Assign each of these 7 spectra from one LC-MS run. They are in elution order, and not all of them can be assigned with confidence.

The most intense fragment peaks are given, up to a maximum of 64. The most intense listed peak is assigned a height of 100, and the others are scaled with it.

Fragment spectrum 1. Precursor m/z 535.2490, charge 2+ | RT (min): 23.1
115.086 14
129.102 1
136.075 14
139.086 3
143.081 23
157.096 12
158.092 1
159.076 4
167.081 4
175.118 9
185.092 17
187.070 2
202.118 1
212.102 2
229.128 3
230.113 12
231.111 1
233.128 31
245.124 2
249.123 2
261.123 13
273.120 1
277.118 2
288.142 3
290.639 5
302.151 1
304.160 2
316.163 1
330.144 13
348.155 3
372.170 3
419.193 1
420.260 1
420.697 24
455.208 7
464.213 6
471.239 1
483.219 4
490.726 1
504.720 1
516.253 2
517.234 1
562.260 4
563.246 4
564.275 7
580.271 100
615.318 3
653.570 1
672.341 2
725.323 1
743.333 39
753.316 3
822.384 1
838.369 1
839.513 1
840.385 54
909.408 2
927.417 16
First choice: AASPYP[+15.9949]YER (low, 55%); or anything else (low, 45%)
Marked peaks:
115.086 a_2
136.075 imm Y
143.081 b_2
157.096 int SP-CO
158.092 y_1-NH3
159.076 int AS
167.081 int SP-H2O
175.118 y_1
185.092 int SP
202.118 a_3
212.102 b_3-H2O
230.113 b_3
233.128 int PY-CO
249.123 int YP[+15.9949]-CO
261.123 int PY
277.118 int YP[+15.9949]
290.639 y_4^2
304.160 y_2
330.144 int SPY-H2O
348.155 int SPY
372.170 y_5^2
419.193 int ASPY
420.697 y_6^2
455.208 y_7-H2O^2
464.213 y_7^2
490.726 y_8-H2O^2
562.260 y_4-H2O
563.246 y_4-NH3
580.271 y_4
725.323 y_5-H2O
743.333 y_5
840.385 y_6
909.408 y_7-H2O
927.417 y_7

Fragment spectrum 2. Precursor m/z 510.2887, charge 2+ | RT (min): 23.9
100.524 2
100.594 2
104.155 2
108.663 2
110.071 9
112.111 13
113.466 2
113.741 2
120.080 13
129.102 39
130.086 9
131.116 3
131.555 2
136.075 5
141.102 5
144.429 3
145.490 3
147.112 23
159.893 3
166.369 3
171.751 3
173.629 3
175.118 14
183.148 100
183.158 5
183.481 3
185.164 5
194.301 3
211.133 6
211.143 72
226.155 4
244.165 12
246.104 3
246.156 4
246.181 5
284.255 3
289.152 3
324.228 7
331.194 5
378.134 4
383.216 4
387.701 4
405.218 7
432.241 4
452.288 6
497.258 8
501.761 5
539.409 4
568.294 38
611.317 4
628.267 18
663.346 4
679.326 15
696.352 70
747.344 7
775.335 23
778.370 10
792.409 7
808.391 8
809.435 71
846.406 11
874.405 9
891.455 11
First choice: [+26.0157]-ALIQANHAR (medium, 70%); or anything else (very low, 30%)
Marked peaks:
110.071 imm H
175.118 y_1
183.148 a_2
211.143 b_2
246.156 y_2
324.228 b_3
383.216 y_3
405.218 y_7^2
452.288 b_4
497.258 y_4
568.294 y_5
679.326 y_6-NH3
696.352 y_6
792.409 y_7-NH3
809.435 y_7

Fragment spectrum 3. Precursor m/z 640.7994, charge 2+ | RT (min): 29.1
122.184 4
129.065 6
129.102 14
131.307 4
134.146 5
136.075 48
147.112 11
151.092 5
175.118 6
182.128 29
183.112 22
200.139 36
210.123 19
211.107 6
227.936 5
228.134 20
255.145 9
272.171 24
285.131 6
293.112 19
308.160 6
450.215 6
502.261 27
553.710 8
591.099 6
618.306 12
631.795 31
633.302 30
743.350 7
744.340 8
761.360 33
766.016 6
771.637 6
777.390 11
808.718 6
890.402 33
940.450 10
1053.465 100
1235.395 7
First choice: QVYEQMSE[+14.0157]PR (fairly high, 90%)
Modified residues: methylation on E8
Calculated monoisotopic mass: 1279.5867 Da
Protein match: NADH-quinone oxidoreductase subunit B (nuoB, A5FKI9)
Protein positions: 95-104
Marked peaks:
136.075 imm Y
175.118 y_1
200.139 a_2
210.123 b_2-H2O
211.107 b_2-NH3
228.134 b_2
255.145 y_2-NH3
272.171 y_2
293.112 int YE
502.261 y_4
631.795 precursor-H2O^2
633.302 y_5
743.350 y_6-H2O
744.340 y_6-NH3
761.360 y_6
890.402 y_7
1053.465 y_8

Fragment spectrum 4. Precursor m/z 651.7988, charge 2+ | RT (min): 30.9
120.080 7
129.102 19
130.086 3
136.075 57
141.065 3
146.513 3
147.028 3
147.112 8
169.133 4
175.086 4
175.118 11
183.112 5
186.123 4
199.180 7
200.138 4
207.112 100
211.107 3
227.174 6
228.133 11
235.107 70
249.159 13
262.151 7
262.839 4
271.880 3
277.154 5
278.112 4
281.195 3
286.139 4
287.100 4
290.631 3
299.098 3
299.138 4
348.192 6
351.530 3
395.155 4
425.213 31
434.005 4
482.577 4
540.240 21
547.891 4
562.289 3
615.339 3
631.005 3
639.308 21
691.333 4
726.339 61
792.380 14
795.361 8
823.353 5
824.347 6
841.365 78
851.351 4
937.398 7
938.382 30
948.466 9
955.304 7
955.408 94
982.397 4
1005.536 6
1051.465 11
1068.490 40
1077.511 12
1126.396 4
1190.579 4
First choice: AYLNN[+0.9840]SVDYSR (high, 99%)
Modified residues: deamidation on N5
Calculated monoisotopic mass: 1301.5888 Da
Protein match: non-specific protein-tyrosine kinase (wzc, A5FN22)
Protein positions: 354-364
Marked peaks:
136.075 imm Y
175.118 y_1
200.138 int LN-CO
207.112 a_2
228.133 int LN
235.107 b_2
249.159 int YL-CO
262.151 y_2
277.154 int YL
348.192 b_3
425.213 y_3
540.240 y_4
639.308 y_5
726.339 y_6
823.353 y_7-H2O
824.347 y_7-NH3
841.365 y_7
937.398 y_8-H2O
938.382 y_8-NH3
955.408 y_8
1051.465 y_9-NH3
1068.490 y_9

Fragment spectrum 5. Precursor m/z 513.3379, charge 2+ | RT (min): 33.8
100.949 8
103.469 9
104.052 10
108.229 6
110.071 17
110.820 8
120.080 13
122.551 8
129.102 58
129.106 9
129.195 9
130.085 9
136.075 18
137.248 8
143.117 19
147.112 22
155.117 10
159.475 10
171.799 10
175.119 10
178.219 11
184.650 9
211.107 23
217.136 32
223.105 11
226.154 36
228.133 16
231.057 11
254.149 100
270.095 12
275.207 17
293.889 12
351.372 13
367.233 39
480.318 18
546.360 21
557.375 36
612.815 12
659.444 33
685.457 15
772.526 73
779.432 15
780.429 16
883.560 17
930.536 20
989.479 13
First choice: [+26.0157]-VQLIASIKK (fairly high, 90%)
Modified residues: an acetaldehyde adduct on the N-terminus
Calculated monoisotopic mass: 1024.6645 Da
Protein match: N-acetylmuramoyl-L-alanine amidase (Fjoh_4585, A5FB32)
Protein positions: 296-304
Marked peaks:
129.102 y_1-H2O
130.085 y_1-NH3
147.112 y_1
226.154 a_2
254.149 b_2
275.207 y_2
367.233 b_3
480.318 b_4
546.360 y_5
659.444 y_6
772.526 y_7
883.560 y_8-NH3

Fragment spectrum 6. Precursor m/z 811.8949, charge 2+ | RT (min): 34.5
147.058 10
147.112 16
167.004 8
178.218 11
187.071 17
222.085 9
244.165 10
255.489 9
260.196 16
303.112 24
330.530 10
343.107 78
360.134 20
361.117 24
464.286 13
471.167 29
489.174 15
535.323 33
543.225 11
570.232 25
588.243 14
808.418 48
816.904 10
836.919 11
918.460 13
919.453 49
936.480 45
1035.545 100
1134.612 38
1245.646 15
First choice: [+43.0058]-EGMQVVQGTDAGFIK (very low, 35%); or anything else (medium, 65%)
Marked peaks:
147.112 y_1
187.071 int DA
260.196 y_2
343.107 b_3-H2O
361.117 b_3
464.286 y_4
471.167 b_4-H2O
489.174 b_4
535.323 y_5
570.232 b_5-H2O
588.243 b_5
808.418 y_8
918.460 y_9-H2O
919.453 y_9-NH3
936.480 y_9
1035.545 y_10
1134.612 y_11
1245.646 y_12-NH3

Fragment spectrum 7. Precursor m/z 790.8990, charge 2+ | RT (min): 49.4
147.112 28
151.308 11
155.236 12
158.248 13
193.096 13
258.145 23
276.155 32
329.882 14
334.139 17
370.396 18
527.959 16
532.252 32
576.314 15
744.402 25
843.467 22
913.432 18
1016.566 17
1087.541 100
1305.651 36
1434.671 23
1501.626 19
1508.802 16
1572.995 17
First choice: [+26.0157]-YRADVLVEDFAEK (medium, 80%); or anything else (very low, 20%)
Marked peaks:
147.112 y_1
258.145 y_2-H2O
276.155 y_2
334.139 int DFA
532.252 b_4
744.402 b_6
843.467 b_7
1087.541 b_9
1305.651 b_11
1434.671 b_12

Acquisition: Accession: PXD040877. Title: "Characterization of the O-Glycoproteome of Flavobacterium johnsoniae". Derived from Flavobacterium johnsoniae UW101. The digest was prepared with trypsin. Acquired on Orbitrap Fusion Lumos.